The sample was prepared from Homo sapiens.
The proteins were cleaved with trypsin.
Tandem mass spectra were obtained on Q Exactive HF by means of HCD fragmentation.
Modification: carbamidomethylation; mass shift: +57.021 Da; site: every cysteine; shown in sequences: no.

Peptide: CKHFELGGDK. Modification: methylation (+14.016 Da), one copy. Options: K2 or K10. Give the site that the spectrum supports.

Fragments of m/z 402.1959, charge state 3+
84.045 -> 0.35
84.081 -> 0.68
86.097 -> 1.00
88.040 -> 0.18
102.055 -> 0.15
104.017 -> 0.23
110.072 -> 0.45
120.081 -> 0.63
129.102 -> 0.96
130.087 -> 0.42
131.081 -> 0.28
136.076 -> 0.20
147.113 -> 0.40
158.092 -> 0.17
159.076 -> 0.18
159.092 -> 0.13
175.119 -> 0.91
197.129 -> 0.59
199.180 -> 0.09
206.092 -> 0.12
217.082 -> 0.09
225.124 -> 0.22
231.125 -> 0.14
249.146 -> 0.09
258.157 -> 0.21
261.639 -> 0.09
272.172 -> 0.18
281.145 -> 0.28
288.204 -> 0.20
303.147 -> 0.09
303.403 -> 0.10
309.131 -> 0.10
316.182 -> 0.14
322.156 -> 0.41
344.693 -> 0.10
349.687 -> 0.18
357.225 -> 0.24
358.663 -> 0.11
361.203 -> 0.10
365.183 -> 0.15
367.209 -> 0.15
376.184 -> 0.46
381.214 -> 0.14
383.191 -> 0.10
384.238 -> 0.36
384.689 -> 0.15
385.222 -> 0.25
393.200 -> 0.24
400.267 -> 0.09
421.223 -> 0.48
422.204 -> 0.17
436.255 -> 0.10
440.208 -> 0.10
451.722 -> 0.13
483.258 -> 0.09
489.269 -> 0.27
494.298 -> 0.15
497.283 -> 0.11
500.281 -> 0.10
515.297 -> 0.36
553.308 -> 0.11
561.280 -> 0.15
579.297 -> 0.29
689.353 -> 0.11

So it is K2: CK[+14.0157]HFELGGDK. Judged by y1 at 147.113, y4 at 376.184 and y5 at 489.269, the fit is to K2 and not to K10.

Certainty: 90%
Matched peaks: {"L/I immonium": 86.097, "y1-H2O": 129.102, "K-NH3 immonium": 84.081, "F immonium": 120.081, "y4": 376.184, "H immonium": 110.072, "y1-NH3": 130.087, "y1": 147.113, "E-H2O immonium": 84.045, "y5": 489.269, "D immonium": 88.040, "E immonium": 102.055, "y8 2+": 451.722, "b5 2+": 358.663, "y7 2+": 383.191, "b3": 440.208, "b2": 303.147}